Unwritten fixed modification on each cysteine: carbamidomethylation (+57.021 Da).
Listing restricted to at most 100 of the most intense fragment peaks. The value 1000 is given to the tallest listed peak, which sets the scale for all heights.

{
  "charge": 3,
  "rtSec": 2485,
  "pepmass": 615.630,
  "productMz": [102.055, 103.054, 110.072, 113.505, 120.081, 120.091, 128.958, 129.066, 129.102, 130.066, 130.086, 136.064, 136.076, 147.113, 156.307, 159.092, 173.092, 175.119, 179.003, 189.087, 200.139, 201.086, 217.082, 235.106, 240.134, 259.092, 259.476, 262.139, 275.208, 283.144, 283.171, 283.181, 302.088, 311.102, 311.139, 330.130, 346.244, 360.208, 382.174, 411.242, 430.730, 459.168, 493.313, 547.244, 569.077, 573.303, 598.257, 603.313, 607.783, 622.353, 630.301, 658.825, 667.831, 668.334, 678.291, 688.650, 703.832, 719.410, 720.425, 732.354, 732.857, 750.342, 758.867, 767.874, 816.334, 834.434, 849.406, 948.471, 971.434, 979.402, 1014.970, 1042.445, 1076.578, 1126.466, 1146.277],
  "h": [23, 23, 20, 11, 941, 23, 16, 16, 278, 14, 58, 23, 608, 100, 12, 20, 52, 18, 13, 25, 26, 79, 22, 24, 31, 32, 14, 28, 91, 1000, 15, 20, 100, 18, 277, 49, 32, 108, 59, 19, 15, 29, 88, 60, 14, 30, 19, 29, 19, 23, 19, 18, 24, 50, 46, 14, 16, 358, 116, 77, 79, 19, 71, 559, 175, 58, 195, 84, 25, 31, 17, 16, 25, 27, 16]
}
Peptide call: FYAEEEKNDPEFAKK, probability 0.99
Mods: none | Elemental formula: C84H121N19O28 | Theoretical neutral mass: 1843.8628 Da | Precursor neutral mass: 1843.868 Da
Peaks accounted for: 102.06 = imm(E); 120.08 = imm(F); 129.10 = y1-H2O; 130.09 = y1-NH3; 136.08 = imm(Y); 147.11 = y1; 173.09 = internal AE-CO; 200.14 = internal AK; 201.09 = internal AE; 235.11 = internal YA; 259.09 = internal EE; 275.21 = y2; 283.14 = a2; 311.14 = b2; 330.13 = internal AEE; 346.24 = y3; 360.21 = y6++; 382.17 = b3; 493.31 = y4; 573.30 = internal PEFAK; 603.31 = y10++; 622.35 = y5; 658.83 = y11-H2O++; 667.83 = y11++; 719.41 = y6; 732.35 = y12++; 732.86 = y12++ isotope; 758.87 = y13-H2O++; 767.87 = y13++; 834.43 = y7; 849.41 = y14++; 948.47 = y8; 1076.58 = y9; 1126.47 = b9

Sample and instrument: Organism: Arabidopsis thaliana. Experimental condition: strain: Columbia-0; genotype: wild type. Proteolytic enzyme: trypsin. The spectra come from Q Exactive HF, and fragmentation was by HCD.